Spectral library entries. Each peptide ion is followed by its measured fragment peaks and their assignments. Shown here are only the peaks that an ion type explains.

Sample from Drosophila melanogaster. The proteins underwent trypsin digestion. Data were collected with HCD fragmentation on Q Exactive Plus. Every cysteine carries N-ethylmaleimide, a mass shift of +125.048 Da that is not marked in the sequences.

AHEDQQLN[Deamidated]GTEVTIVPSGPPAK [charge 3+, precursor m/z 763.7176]
#1 187.145, 61 <int. TI-CO>
#2 197.129, 52 <int. VP>
#3 201.124, 44 <y2-NH3+>
#4 209.104, 47 <b2+>
#5 215.139, 239 <int. TI>
#6 231.098, 39 <int. TE>
#7 327.185, 125 <y7++>
#8 330.166, 41 <int. TEV>
#9 376.719, 37 <y8++>
#10 403.147, 35 <int. N[Deamidated]GTE>
#11 412.256, 92 <y4+>
#12 469.277, 76 <y5+>
#13 507.257, 35 <int. PSGPPA>
#14 548.240, 48 <b10++>
#15 556.312, 59 <y6+>
#16 581.233, 48 <b5+>
#17 603.757, 61 <b11-H2O++>
#18 612.760, 67 <b11++>
#19 635.353, 55 <y7-H2O+>
#20 653.293, 37 <b12-H2O++>
#21 653.362, 999 <y7+>
#22 662.297, 42 <b12++>
#23 703.812, 124 <b13-H2O++>
#24 709.290, 200 <b6+>
#25 712.820, 76 <b13++>
#26 752.431, 455 <y8+>
#27 760.356, 40 <b14-H2O++>
#28 822.375, 261 <b7+>
#29 865.515, 177 <y9+>
#30 966.563, 391 <y10+>
#31 994.427, 76 <b9+>
#32 1065.627, 88 <y11+>
#33 1077.464, 43 <b10-H2O+>
#34 1095.474, 45 <b10+>
#35 1194.670, 42 <y12+>
#36 1206.503, 38 <b11-H2O+>
#37 1224.513, 172 <b11+>
#38 1323.580, 66 <b12+>
#39 1406.621, 85 <b13-H2O+>
#40 1424.634, 41 <b13+>
Estimated confidence: probable, 95%